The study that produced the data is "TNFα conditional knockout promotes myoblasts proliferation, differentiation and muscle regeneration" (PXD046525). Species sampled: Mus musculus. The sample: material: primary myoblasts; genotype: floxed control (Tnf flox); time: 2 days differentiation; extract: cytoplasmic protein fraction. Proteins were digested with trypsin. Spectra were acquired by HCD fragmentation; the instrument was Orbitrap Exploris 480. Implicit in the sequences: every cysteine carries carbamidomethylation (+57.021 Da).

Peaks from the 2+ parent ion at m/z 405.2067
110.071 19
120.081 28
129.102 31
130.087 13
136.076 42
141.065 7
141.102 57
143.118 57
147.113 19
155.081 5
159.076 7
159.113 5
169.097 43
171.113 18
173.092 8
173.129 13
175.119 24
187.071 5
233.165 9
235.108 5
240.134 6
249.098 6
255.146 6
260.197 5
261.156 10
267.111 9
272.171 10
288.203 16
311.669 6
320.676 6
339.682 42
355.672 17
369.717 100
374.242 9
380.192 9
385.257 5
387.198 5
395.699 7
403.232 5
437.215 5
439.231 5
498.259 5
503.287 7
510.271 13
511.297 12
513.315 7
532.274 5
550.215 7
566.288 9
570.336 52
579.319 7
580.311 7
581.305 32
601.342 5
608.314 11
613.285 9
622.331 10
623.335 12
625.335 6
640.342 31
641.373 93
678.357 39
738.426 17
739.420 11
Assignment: unidentified